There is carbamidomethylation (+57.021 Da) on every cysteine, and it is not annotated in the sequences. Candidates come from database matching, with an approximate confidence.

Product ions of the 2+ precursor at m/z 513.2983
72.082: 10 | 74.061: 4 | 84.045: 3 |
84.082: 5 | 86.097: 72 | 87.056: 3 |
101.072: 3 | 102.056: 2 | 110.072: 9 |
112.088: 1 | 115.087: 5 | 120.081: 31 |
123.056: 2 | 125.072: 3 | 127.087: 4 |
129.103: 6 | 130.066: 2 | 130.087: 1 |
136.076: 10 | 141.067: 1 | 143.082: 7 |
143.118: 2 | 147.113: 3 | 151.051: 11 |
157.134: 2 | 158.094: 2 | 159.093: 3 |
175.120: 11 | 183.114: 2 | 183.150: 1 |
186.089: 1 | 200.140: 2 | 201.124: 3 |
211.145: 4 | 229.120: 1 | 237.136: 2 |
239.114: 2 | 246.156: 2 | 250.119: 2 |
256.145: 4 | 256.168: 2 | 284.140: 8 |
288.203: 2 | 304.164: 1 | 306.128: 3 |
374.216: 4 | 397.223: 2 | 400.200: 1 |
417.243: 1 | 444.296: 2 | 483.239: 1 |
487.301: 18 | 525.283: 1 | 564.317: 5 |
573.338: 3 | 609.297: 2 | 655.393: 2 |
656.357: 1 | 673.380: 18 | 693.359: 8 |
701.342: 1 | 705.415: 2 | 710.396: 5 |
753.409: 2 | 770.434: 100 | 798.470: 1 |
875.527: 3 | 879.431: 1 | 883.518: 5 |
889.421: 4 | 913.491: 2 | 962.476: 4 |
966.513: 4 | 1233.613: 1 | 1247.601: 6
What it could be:
#1 AALPWLQAR (confidence 99%)
Modified residues: none
Elemental formula: C48H76N14O11
Monoisotopic mass: 1024.5818 Da
Bond coverage: 7 of 8
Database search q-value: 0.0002
Protein's organism: Enterobacter cloacae
Neutral mass: 1024.582 Da
Annotation:
| m/z | ion |
|---|---|
| 175.120 | y1 +R |
| 246.156 | y2 +A |
| 374.216 | y3 +Q |
| 487.301 | y4 +L |
| 673.380 | y5 +W |
| 770.434 | y6 +P |
| 883.518 | y7 +L |
| 143.082 | b2 +AA |
| 256.168 | b3 +L |
| 158.094 | y1-NH3 |
| 656.357 | y5-NH3 |
| 753.409 | y6-NH3 |
| 125.072 | b2-H2O |
| 115.087 | a2 |
| 183.150 | internal LP-CO |
| 211.145 | internal LP |
| 256.145 | internal PW-CO |
| 284.140 | internal PW |
| 397.223 | internal LPW |
| 525.283 | internal PWLQ |
| 84.045 | Imm-Q-NH3 |
| 86.097 | Imm-L/I |
| 101.072 | Imm-Q |
| 112.088 | Imm-R-NH3 |
| 159.093 | Imm-W |

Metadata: The material is from Enterobacter cloacae. Recorded for this sample: strain: ATCC 23355; material: cell lysate; extract: streptavidin enrichment of click-labelled proteins. The digesting enzyme was trypsin. Instrument | Q Exactive Plus. Fragments with a clear isotope pattern were recalculated as singly charged ions.